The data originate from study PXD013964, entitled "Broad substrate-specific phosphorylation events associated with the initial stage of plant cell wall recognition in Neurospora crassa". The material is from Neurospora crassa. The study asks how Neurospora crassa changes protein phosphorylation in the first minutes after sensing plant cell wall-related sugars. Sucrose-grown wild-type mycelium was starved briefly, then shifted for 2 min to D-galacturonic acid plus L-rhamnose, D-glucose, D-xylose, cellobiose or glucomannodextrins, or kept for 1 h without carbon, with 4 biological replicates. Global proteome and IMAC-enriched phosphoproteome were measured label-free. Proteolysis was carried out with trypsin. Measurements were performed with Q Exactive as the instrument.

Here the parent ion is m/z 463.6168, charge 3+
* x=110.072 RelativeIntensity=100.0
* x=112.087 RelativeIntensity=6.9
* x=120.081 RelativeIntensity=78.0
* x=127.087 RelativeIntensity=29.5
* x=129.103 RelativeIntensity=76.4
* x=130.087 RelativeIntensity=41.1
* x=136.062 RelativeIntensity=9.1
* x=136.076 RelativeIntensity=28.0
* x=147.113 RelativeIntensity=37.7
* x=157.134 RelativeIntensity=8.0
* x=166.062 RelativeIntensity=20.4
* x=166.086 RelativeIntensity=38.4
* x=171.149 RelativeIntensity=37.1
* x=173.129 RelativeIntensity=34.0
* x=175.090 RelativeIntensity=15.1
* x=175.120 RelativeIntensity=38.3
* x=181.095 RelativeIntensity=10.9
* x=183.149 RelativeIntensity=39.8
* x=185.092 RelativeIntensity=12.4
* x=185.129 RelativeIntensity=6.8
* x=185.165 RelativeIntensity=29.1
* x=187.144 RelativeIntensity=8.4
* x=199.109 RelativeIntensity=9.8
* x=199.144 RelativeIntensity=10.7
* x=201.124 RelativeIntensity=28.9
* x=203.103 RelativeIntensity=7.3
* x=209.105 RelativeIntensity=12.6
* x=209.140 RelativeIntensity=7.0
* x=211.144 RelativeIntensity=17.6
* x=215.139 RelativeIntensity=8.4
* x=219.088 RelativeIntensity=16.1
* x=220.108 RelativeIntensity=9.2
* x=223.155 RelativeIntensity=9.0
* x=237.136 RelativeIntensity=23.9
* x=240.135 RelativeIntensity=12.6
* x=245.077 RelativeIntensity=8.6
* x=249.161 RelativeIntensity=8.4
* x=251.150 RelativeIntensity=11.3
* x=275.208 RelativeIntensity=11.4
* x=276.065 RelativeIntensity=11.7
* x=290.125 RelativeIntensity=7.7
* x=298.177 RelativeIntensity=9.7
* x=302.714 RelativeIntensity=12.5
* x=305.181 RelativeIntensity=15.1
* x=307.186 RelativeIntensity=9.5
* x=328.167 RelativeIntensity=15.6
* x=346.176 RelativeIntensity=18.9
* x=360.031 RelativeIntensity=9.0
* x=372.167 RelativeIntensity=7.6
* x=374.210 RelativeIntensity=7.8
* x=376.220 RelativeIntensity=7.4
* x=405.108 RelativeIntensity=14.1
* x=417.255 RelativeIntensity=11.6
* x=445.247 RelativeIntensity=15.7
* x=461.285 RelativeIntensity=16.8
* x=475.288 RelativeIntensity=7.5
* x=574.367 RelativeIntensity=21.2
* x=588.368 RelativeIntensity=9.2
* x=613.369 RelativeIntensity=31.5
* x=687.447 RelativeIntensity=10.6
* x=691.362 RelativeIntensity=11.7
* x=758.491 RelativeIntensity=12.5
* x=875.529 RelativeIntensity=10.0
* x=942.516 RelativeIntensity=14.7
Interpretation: VVTTLTSVLAEKK - 0.90
Modifications: none | Formula: C62H113N15O20 | Monoisotopic mass: 1387.8286 Da | Precursor mass error: -0.0 ppm | Bonds covered: 7 of 12 | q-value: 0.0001 | Protein match: acetyl-CoA C-acetyltransferase (NCU02571, Q7SHP4) | Protein positions: 363-375 | Observed mass: 1387.829 Da | Order taken from the database: T3-L5, T6-S7, A10-E11
Assignments: 129.10 [y1-H2O] | 130.09 [y1-NH3] | 147.11 [y1] | 171.15 [a2] | 275.21 [y2] | 199.14 [b2] | 687.45 [y6] | 875.53 [y8] | 588.37 [y5] | 475.29 [y4]